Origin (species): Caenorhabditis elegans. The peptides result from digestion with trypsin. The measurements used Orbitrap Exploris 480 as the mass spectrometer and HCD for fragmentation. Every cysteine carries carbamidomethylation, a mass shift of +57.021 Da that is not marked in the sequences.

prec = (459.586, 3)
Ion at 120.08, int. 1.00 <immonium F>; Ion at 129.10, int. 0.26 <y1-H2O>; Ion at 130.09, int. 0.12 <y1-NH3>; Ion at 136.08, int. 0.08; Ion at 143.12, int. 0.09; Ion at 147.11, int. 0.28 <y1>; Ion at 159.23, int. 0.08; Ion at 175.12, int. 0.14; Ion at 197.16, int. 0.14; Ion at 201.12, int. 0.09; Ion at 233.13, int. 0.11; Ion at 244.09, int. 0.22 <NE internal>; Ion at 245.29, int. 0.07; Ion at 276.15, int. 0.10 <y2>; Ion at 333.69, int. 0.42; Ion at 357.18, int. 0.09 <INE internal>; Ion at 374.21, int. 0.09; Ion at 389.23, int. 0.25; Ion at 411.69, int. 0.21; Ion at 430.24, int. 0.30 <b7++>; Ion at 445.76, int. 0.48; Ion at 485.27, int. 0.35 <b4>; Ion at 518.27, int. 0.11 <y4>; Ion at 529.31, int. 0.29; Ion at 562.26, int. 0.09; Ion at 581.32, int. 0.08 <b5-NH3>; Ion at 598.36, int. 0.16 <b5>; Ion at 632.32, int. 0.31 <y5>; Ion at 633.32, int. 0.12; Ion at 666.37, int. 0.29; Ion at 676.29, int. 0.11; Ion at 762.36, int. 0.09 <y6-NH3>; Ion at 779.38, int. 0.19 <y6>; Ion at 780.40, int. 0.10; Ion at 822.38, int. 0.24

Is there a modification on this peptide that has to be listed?
No.

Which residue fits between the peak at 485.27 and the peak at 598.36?
That is a gap of 113.09, so it matches leucine or isoleucine (L/I) (residue mass 113.08).

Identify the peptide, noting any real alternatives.
1. KINELFNEIEK	99%

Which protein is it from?
Nuclear Pore complex Protein (npp-3, Q21436), residues 23 to 33.

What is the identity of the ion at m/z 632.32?
Peak at m/z 632.32, assigned y5: the last 5 residues (NEIEK), charge 1+.

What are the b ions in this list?
b4, b5 and b7.